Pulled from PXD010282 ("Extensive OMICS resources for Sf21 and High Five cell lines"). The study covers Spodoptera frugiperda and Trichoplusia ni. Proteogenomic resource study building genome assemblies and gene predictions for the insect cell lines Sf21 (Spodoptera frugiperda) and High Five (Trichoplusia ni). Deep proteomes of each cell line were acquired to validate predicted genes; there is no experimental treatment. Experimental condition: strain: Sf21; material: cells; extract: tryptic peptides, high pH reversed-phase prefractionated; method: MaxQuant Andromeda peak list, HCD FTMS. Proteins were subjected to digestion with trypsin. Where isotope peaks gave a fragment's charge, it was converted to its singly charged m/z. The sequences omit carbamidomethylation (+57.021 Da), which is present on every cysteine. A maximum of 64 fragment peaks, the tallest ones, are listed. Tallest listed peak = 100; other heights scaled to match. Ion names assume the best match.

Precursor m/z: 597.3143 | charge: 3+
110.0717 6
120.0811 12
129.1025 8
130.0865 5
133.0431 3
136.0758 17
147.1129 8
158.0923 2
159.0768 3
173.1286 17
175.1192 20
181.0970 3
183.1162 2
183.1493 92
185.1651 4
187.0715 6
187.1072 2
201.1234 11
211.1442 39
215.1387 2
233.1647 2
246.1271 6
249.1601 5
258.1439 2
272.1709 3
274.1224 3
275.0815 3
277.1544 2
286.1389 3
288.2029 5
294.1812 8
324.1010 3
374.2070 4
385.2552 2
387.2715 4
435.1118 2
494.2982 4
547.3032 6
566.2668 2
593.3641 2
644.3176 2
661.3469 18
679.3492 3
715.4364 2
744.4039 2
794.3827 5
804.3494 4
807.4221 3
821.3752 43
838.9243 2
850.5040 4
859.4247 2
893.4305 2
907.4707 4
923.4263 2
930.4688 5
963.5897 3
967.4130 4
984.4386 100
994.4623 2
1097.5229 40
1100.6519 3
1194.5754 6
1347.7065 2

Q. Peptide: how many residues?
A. Number of residues: 16.

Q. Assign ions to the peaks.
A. 173.1286 a_2, 120.0811 F immonium, 201.1234 b_2, 147.1129 y_1, 129.1025 y_1-H2O, 294.1812 y_2, 110.0717 H immonium, 130.0865 y_1-NH3, 850.5040 y_8, 494.2982 y_4, 133.0431 C(cam) immonium, 963.5897 y_9, 1100.6519 y_10, 838.9243 y_15++, 593.3641 y_5, 1347.7065 y_12, 277.1544 y_2-NH3

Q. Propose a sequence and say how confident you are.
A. ISNQCSHLSGLVSLFK
Confidence: 0.99

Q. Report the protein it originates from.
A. Rab3 GTPase-activating protein catalytic subunit (LOC118273014, A0A9R0D9T9, Spodoptera frugiperda), residues 194 to 209; the same sequence is also encoded elsewhere (other genes: 1).

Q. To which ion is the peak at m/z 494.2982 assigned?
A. For m/z 494.2982, the assignment is y_4: the last 4 residues (SLFK), charge 1+.

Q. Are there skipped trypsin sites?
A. Missed cleavages: none.

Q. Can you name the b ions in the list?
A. b2.